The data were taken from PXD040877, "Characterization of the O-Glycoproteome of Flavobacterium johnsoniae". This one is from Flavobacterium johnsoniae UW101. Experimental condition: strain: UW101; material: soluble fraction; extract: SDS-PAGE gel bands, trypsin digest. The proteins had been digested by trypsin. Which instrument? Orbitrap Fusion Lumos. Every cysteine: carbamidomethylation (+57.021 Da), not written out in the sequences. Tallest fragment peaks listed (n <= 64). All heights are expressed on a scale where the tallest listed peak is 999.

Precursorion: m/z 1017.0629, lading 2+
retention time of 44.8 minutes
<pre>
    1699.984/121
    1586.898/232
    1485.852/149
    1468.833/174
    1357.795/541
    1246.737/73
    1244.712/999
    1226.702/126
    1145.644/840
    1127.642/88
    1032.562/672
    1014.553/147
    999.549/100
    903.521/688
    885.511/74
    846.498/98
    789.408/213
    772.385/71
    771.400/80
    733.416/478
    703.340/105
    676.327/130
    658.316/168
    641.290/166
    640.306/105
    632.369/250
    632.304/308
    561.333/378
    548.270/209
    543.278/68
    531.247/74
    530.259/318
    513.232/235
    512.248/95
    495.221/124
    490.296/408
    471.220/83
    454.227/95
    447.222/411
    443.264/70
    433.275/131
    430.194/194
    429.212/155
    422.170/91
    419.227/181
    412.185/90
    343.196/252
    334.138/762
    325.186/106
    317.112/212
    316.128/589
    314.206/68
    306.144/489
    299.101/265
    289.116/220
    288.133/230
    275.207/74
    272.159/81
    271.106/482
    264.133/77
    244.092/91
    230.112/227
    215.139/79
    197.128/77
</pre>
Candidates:
- [+42.0106]-QYLTQIVIEGITAAGGTKK, low, 40%
- something else, low, 60%
Peak assignments:
y2	275.207
y4	433.275
y5	490.296
y6	561.333
y7	632.369
y8	733.416
y9	846.498
y10	903.521
y11	1032.562
y12	1145.644
y13	1244.712
y14	1357.795
y15	1485.852
y16	1586.898
y17	1699.984
b2	334.138
b3	447.222
b4	548.270
b5	676.327
b6	789.408
y10-H2O	885.511
y11-H2O	1014.553
y12-H2O	1127.642
y13-H2O	1226.702
y15-NH3	1468.833
b2-H2O	316.128
b2-NH3	317.112
b3-H2O	429.212
b3-NH3	430.194
b4-H2O	530.259
b4-NH3	531.247
b5-H2O	658.316
b6-H2O	771.400
b6-NH3	772.385
a2	306.144
a3	419.227
int LT-H2O	197.128
int LT	215.139
int TQ	230.112
int GIT	272.159
int LTQ-H2O	325.186
int LTQ	343.196